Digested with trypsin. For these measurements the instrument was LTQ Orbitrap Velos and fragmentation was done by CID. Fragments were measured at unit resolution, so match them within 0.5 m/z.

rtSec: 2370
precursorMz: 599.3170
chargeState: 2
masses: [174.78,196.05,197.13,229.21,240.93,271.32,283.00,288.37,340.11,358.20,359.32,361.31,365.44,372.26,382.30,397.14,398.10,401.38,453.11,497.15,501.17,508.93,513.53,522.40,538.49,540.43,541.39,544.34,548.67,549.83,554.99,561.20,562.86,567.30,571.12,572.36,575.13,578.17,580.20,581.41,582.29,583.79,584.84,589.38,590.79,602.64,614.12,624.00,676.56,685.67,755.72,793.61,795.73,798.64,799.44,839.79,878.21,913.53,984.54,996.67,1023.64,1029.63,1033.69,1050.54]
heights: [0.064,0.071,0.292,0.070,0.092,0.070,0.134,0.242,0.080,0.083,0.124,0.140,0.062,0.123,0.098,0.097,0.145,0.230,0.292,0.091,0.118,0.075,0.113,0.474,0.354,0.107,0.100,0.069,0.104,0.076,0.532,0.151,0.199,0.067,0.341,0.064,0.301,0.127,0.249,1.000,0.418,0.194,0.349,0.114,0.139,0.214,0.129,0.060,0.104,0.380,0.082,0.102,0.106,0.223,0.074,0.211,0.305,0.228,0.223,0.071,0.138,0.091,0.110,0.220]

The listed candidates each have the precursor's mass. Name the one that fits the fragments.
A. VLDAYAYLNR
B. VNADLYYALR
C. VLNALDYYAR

Answer B: VNADLYYALR. Compare the matched b and y ions: 4 for A, 13 for B and 5 for C.

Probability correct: 99%
Annotated peaks: 288.37 y2, 359.32 y3, 522.40 y4, 685.67 y5, 798.64 y6, 913.53 y7, 984.54 y8, 513.53 b5, 676.56 b6, 1023.64 b9, 271.32 y2-NH3, 197.13 b2-NH3, 382.30 b4-H2O, 372.26 a4, 590.79 precursor-H2O²⁺, 799.44 y6+i